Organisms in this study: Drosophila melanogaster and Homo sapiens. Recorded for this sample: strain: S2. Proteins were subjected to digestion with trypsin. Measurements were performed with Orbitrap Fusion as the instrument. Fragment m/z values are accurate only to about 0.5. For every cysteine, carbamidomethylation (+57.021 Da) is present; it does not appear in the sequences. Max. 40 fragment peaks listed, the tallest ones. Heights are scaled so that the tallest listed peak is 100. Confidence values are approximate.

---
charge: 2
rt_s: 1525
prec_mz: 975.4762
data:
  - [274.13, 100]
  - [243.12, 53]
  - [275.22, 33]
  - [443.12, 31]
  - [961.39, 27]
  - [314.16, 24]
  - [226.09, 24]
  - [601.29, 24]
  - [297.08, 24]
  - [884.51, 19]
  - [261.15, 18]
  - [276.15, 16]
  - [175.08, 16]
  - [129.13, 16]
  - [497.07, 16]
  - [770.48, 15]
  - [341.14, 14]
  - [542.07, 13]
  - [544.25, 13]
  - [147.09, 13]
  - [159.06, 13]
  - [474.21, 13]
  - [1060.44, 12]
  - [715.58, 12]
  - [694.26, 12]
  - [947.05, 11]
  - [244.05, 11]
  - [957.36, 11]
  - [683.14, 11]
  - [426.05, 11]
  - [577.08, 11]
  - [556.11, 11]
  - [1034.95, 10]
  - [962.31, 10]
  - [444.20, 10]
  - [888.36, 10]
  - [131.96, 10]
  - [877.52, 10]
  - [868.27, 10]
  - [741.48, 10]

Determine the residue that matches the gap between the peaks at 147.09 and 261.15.
The step is 114.06; asparagine (N) has residue mass 114.04 and matches it.

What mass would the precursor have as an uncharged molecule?
1948.938 Da. Working: subtract the proton mass 1.00728 from the m/z, then multiply by 2.

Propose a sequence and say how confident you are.
NQAEVTSCVSCLGALVNK (near certain)

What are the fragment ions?
- y1-H2O, 129.13
- y1, 147.09
- b2-NH3, 226.09
- b2, 243.12
- y2, 261.15
- b3-NH3, 297.08
- b3, 314.16
- b4-NH3, 426.05
- b4, 443.12
- b4 M+1, 444.20
- b5, 542.07
- y5, 544.25
- y6, 601.29
- y9, 961.39
- y9 M+1, 962.31
- y10, 1060.44

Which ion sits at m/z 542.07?
m/z 542.07 corresponds to b5, i.e. the first 5 residues (NQAEV), charge 1+.

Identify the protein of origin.
Nipped-B protein (Nipped-B, Q7PLI2, Drosophila melanogaster), residues 1445 to 1462; number of other genes with the same peptide: 1.

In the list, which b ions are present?
b2, b3, b4 and b5.

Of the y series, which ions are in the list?
y1, y2, y5, y6, y9 and y10.